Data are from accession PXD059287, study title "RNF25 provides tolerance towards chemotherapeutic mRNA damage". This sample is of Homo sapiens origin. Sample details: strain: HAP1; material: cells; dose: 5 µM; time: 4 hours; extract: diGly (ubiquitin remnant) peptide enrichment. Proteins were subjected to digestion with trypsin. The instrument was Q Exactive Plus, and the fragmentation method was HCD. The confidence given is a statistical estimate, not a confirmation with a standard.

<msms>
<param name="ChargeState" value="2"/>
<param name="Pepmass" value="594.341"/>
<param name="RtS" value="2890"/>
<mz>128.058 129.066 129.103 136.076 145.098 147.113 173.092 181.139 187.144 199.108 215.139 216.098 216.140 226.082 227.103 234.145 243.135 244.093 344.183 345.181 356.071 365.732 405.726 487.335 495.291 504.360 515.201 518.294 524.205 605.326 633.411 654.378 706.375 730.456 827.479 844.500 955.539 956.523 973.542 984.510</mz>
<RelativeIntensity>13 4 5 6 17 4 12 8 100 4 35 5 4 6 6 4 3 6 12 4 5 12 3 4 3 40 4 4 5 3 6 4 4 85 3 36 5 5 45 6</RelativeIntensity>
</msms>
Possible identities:
1) TLENPEPLLR(+6) | confident
Theoretical neutral mass: 1186.6653 Da
Backbone bonds with an ion: 5 of 9
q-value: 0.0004
Protein match: TRPM8 channel-associated factor 1 (TCAF1, Q9Y4C2)
Protein's organism: Homo sapiens
Order not shown by the fragments: T1-L2, P5-E6, P7-L9
Labelled peaks: 181.139 is y1, 187.144 is a2, 199.108 is internal PE-CO, 215.139 is b2, 216.098 is internal EN-CO, 226.082 is internal EN-H2O, 227.103 is internal PE, 243.135 is internal LE, 244.093 is internal EN, 344.183 is b3, 365.732 is y6++, 487.335 is y4-NH3, 504.360 is y4, 730.456 is y6, 827.479 is y7-NH3, 844.500 is y7, 955.539 is y8-H2O, 956.523 is y8-NH3, 973.542 is y8